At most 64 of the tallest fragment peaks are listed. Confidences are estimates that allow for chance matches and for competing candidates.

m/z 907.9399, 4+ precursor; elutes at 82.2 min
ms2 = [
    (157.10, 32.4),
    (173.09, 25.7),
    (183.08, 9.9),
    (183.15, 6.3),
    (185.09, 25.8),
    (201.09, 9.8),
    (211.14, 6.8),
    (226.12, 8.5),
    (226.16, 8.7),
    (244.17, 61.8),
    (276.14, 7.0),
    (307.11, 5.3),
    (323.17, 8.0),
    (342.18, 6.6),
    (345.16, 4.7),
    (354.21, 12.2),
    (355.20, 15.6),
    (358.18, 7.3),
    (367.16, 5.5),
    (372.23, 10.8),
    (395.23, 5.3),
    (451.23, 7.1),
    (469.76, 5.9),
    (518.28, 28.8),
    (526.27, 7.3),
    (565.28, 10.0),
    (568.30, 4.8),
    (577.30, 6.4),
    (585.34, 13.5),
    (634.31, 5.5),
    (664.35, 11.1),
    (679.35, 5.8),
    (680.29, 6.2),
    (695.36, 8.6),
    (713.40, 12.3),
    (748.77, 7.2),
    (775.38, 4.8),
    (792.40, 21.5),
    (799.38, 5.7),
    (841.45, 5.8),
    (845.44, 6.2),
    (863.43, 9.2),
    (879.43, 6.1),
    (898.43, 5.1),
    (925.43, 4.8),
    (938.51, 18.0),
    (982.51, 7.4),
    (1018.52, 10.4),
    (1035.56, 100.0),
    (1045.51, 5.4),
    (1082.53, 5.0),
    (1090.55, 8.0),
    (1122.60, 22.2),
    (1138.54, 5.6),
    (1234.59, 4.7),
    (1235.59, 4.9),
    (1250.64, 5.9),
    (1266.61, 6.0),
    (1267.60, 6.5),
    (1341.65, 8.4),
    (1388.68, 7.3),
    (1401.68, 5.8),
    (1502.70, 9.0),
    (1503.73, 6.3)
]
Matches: no confident match
Neutral mass: 3627.730 Da

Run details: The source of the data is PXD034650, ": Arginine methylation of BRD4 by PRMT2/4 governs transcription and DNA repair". The sample under study is from Homo sapiens. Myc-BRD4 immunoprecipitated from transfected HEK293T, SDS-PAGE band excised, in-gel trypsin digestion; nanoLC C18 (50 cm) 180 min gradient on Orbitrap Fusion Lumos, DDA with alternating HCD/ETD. Experimental condition: strain: HEK293T; material: Myc-BRD4 immunoprecipitate gel band; genotype: overexpression of Myc-BRD4. For digestion, trypsin was used. Data were collected with HCD fragmentation on Orbitrap Fusion Lumos.